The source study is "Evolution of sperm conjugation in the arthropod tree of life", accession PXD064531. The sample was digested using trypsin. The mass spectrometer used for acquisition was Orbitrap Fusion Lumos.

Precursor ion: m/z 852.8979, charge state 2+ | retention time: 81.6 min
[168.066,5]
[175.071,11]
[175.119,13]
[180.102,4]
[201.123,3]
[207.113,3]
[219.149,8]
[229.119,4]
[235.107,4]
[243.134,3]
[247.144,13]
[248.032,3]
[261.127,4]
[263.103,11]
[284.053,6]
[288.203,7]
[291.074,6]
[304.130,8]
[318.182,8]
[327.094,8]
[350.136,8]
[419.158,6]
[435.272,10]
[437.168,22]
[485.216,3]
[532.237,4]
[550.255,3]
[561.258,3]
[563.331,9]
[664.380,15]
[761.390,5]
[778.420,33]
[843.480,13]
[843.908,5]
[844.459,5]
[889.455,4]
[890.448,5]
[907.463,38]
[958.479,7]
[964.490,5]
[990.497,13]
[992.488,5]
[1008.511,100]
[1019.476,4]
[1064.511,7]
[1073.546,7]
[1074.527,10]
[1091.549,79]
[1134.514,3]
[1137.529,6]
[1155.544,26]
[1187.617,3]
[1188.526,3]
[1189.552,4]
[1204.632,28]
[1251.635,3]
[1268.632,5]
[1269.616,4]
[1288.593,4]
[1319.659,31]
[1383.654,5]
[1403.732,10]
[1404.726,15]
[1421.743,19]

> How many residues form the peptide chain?
Residue count: 14.

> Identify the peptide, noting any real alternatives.
- SSFDLM[Oxidation]TENTQFLR (0.99)

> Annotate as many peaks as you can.
| m/z | ion |
|---|---|
| 175.07 | b2 |
| 175.12 | y1 |
| 201.12 | int DL-CO |
| 207.11 | int SF-CO |
| 229.12 | int DL |
| 235.11 | int SF |
| 261.13 | int LM[Oxidation] |
| 263.10 | int FD |
| 288.20 | y2 |
| 304.13 | b3-H2O |
| 350.14 | int SFD |
| 419.16 | b4-H2O |
| 435.27 | y3 |
| 437.17 | b4 |
| 532.24 | b5-H2O |
| 550.26 | b5 |
| 563.33 | y4 |
| 664.38 | y5 |
| 761.39 | y6-NH3 |
| 778.42 | y6 |
| 889.46 | y7-H2O |
| 907.46 | y7 |
| 990.50 | y8-H2O |
| 1008.51 | y8 |
| 1091.55 | y9-CH4SO |
| 1137.53 | y9-H2O |
| 1155.54 | y9 |
| 1204.63 | y10-CH4SO |
| 1268.63 | y10 |
| 1319.66 | y11-CH4SO |
| 1383.65 | y11 |

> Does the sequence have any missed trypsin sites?
There are none.

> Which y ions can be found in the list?
y1, y2, y3, y4, y5, y6, y7, y8, y9, y10 and y11.

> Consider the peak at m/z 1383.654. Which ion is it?
m/z 1383.654 is y11: the last 11 residues (DLMTENTQFLR), charge 1+.